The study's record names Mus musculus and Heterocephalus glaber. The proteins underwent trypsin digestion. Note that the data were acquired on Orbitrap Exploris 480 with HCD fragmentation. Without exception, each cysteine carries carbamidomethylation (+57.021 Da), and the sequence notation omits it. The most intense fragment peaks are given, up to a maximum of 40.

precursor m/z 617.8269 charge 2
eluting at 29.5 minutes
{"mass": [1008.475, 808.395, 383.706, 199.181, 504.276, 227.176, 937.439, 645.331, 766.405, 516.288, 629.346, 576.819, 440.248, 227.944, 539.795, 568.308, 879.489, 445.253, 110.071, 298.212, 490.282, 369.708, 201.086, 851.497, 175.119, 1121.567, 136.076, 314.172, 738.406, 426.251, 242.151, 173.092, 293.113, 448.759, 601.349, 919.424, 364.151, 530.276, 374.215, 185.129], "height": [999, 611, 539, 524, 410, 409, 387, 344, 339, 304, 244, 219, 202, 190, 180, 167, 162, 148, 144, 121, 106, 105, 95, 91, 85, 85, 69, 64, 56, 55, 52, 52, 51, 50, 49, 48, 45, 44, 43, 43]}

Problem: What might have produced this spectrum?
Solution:
  LLAEYEAAQAR: 0.99

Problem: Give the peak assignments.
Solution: 1008.48 (y9); 808.40 (y7); 199.18 (a2); 227.18 (b2); 937.44 (y8); 645.33 (y6); 516.29 (y5); 445.25 (y4); 298.21 (b3); 201.09 (internal AE); 175.12 (y1); 1121.57 (y10); 136.08 (Imm-Y); 314.17 (internal LAE); 173.09 (internal AE-CO); 293.11 (internal EY); 919.42 (y8-H2O); 364.15 (internal AEY); 374.22 (y3); 185.13 (internal LA)

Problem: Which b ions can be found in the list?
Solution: b2 and b3.

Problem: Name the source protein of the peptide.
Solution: C2 calcium-dependent domain-containing protein 4C (C2cd4c, Q5HZI2, Mus musculus), residues 309 to 319; it is shared, with other genes numbering 2.

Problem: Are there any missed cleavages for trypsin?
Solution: Missed sites: 0.